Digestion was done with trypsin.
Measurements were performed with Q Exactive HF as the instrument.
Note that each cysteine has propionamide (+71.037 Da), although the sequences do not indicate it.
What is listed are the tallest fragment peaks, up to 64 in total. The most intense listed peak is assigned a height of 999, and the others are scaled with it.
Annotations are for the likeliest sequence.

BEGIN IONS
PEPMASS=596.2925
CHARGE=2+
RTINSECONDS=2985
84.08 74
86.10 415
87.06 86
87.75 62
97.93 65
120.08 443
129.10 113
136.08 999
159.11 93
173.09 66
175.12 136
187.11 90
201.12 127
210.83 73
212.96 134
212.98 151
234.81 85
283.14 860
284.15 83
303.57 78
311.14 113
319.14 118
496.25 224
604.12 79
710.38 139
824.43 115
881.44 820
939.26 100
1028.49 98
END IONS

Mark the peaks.
175.12 = y(1) | 496.25 = y(4) | 710.38 = y(6) | 824.43 = y(7) | 881.44 = y(8) | 311.14 = b(2) | 283.14 = a(2) | 319.14 = int FGN | 86.10 = imm L/I | 87.06 = imm N | 120.08 = imm F | 136.08 = imm Y

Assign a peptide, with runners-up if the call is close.
YFGNLTASYR (confident, 99%)

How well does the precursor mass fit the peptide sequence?
Computed m/z 596.2933, giving -1.3 ppm error.